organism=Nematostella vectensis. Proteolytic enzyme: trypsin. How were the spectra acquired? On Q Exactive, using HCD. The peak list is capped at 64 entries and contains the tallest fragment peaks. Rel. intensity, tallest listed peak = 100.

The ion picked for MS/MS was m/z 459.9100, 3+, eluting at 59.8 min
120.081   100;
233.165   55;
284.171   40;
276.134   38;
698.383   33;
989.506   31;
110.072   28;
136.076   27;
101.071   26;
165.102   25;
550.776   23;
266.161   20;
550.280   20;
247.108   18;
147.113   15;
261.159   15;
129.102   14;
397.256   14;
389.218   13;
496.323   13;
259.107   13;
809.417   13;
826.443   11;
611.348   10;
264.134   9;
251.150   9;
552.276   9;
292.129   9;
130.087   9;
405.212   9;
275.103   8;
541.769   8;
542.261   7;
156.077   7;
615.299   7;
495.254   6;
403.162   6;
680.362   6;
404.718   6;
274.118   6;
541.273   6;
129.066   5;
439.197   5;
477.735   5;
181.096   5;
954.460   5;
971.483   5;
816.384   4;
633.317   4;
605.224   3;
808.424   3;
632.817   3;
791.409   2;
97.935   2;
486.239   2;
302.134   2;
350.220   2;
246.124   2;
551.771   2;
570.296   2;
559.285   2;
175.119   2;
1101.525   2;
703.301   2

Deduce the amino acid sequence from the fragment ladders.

The precursor sits at m/z 459.9100 with charge 3+, so the neutral mass is 1376.708 Da.

The y ions, taken from the C-terminus, build up from water plus a proton (19.018):
y1 147.113: +128.095 = K
y2 284.171: +137.058 = H
y3 397.256: +113.085 = L/I
y4 496.323: +99.067 = V
y5 611.348: +115.025 = D
y6 698.383: +87.035 = S
y7 826.443: +128.060 = Q
y8 989.506: +163.063 = Y
Final y -> MH+: 388.21 = a gap that this step does not resolve

Starting from a proton (1.007), the b series reads from the N-terminus:
b2 261.159: +260.152 = possibly F + L/I (order not shown)
b3 389.218: +128.059 = Q
b4 552.276: +163.058 = Y

Together the steps give [260.152]QYQSDVLHK, with each open stretch written as its mass. Read L as L or I.

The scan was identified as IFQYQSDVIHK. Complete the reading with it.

260.152 Da is IF, whose residues add up to 260.152.
Total: 1376.709 Da calculated, 1376.708 Da from the precursor.

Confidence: near certain, 99%
Explained peaks: immonium Q (101.071), immonium H (110.072), immonium F (120.081), y1-H2O (129.102), y1-NH3 (130.087), immonium Y (136.076), y1 (147.113), a2 (233.165), internal-IH (251.150), b2 (261.159), internal-QY-CO (264.134), y2-H2O (266.161), internal-FQ (276.134), y2 (284.171), internal-QY (292.129), internal-SDV (302.134), internal-VIH (350.220), b3 (389.218), y3 (397.256), y7-H2O²⁺ (404.718), y7-NH3²⁺ (405.212), internal-FQY (439.197), y8²⁺ (495.254), y4 (496.323), y9-H2O²⁺ (550.280), y9-NH3²⁺ (550.776), b4 (552.276), y9²⁺ (559.285), y5 (611.348), y10²⁺ (632.817), y10²⁺ isotope (633.317), y6 (698.383), y7-H2O (808.424), y7-NH3 (809.417), y7 (826.443), y8 (989.506)